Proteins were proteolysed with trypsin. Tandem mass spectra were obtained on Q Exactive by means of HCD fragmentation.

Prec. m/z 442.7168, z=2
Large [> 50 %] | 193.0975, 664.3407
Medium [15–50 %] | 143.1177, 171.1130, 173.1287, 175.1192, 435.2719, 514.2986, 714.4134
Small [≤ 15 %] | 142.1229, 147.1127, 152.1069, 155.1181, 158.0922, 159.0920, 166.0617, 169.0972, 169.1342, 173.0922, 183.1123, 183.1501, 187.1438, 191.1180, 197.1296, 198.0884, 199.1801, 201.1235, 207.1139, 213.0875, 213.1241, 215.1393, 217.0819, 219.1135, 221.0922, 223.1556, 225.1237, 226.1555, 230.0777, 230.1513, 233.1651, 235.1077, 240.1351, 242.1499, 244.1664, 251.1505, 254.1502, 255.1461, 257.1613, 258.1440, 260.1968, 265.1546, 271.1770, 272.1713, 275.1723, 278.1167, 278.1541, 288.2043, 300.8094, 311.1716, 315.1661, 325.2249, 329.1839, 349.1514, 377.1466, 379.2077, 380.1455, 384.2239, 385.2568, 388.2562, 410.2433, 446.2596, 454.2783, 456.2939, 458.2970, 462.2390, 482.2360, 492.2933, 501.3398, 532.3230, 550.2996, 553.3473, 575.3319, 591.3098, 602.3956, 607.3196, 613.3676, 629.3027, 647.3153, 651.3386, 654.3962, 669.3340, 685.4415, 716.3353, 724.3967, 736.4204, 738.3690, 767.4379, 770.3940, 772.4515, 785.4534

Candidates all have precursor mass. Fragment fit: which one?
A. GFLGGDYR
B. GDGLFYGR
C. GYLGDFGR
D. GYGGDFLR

Answer: D

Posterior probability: 0.99
Peak labels: [(175.1192, "y1"), (288.2043, "y2"), (435.2719, "y3"), (550.2996, "y4"), (607.3196, "y5"), (664.3407, "y6"), (221.0922, "b2"), (278.1167, "b3"), (158.0922, "y1-NH3"), (271.1770, "y2-NH3"), (647.3153, "y6-NH3"), (193.0975, "a2"), (230.0777, "int. GGD"), (377.1466, "int. GGDF")]